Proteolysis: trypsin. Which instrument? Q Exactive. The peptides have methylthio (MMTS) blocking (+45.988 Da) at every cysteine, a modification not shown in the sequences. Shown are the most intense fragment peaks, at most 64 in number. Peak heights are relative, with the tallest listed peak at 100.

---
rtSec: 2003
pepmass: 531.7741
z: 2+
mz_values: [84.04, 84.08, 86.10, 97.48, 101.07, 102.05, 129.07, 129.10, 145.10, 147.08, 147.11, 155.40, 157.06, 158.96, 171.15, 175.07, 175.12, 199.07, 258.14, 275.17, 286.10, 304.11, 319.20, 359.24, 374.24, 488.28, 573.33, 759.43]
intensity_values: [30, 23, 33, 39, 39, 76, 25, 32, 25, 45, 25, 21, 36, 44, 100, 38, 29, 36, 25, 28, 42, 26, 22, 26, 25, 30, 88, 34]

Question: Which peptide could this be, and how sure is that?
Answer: SSESVAQVQK (firm, 99%)

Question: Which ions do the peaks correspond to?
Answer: 147.11 is y(1)+, 275.17 is y(2)+, 374.24 is y(3)+, 573.33 is y(5)+, 759.43 is y(7)+, 175.07 is b(2)+, 304.11 is b(3)+, 129.10 is y(1)-H2O+, 258.14 is y(2)-NH3+, 157.06 is b(2)-H2O+, 286.10 is b(3)-H2O+, 147.08 is a(2)+, 84.04 is immonium E-H2O, 84.08 is immonium K-NH3, 101.07 is immonium Q, 102.05 is immonium E

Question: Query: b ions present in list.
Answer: b2 and b3.

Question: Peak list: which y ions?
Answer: y1, y2, y3, y5 and y7.